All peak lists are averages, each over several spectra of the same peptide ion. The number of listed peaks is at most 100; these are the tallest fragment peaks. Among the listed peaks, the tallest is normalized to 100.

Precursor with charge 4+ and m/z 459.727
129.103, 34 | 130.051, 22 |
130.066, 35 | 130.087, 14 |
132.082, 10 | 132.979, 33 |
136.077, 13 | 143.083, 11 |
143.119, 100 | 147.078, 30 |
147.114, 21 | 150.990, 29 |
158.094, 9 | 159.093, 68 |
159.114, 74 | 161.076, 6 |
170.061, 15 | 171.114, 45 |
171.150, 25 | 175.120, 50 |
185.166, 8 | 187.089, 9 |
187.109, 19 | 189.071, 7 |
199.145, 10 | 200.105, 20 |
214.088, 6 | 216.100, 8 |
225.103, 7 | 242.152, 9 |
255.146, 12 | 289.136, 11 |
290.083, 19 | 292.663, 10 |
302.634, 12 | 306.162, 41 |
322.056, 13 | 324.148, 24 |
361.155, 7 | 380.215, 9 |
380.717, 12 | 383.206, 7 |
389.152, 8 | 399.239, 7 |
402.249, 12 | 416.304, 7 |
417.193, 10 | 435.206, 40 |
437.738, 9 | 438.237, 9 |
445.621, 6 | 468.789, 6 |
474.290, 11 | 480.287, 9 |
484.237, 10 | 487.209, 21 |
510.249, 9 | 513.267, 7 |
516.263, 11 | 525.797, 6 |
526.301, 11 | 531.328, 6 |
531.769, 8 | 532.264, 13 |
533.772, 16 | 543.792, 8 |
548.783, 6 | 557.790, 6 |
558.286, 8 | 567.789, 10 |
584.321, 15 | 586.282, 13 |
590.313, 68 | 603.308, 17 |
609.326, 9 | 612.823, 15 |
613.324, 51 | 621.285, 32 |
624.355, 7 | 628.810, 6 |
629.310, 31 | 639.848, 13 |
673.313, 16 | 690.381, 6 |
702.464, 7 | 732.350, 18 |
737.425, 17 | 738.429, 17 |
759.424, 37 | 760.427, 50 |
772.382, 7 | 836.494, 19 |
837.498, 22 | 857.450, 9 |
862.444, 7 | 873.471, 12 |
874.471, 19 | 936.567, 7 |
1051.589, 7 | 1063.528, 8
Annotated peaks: y1-NH3 = 158.094, Imm-W = 159.093, y1 = 175.120, y2-NH3 = 289.136, y4-NH3++ = 302.634, y2 = 306.162, b3 = 399.239, y3-H2O = 417.193, y3 = 435.206, b9-H2O++ = 513.267, b10-H2O++ = 548.783, b10++ = 557.790, b10++ M+1 = 558.286, y4 = 621.285
Best candidate: REIKGEWGSATWEMR (90%)
Formula: C80H122N24O24S
Bond coverage: 6 of 14
Protein match: Endoribonuclease YicC (yicC, P23839)
Position in protein: 11-25
Taxon: Escherichia coli
Stretches of unproven order: R1-I3, K4-A10

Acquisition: Sampled organism(s): Escherichia coli. The fragments were produced by HCD.